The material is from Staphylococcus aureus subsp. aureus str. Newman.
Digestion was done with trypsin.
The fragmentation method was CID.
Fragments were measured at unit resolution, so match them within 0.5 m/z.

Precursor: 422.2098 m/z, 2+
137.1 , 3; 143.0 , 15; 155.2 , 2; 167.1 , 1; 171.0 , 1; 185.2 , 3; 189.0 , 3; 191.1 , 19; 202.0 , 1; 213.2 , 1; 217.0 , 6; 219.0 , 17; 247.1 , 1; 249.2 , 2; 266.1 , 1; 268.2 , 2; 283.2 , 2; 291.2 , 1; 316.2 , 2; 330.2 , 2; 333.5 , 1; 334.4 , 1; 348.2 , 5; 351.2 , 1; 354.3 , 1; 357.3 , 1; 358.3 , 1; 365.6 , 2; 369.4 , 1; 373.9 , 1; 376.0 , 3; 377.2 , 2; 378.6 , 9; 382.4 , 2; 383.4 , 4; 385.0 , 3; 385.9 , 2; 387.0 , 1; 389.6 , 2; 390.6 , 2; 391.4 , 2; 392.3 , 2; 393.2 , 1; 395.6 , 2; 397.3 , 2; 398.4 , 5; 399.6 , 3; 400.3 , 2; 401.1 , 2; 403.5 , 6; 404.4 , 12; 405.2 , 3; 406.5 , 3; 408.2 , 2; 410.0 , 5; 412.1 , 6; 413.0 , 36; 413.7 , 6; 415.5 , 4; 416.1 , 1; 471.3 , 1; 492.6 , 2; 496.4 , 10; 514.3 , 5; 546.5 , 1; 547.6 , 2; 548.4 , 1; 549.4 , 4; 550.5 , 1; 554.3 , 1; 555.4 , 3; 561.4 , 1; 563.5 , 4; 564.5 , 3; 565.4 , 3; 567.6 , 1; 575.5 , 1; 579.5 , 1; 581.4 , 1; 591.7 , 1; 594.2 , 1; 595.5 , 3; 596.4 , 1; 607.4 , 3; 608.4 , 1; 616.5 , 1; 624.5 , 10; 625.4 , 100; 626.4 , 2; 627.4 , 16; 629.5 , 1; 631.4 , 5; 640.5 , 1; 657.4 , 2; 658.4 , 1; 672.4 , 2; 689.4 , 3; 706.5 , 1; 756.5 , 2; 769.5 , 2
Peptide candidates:
* SMENNIK(+8): 99%
PTMs: a heavy SILAC label on K7
Calculated monoisotopic mass: 842.4048 Da
Error: +0.3 ppm
Explained intensity: 48%
Cleavages seen: 4 of 6
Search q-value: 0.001
Protein match: Ribonuclease J 1 (rnj1, Q99V09)
Protein positions: 258-264
Protein's organism: Staphylococcus aureus
Precursor neutral mass: 842.405 Da
Labelled peaks:
| m/z | ion |
|---|---|
| 155.2 | y1 |
| 496.4 | y4 |
| 625.4 | y5 |
| 378.6 | y6²⁺ |
| 219.0 | b2 |
| 348.2 | b3 |
| 689.4 | b6 |
| 137.1 | y1-H2O |
| 607.4 | y5-H2O |
| 672.4 | b6-NH3 |
| 191.1 | a2 |
| 413.0 | precursor-H2O²⁺ |
| 608.4 | y5-H2O 13C |
| 626.4 | y5 13C |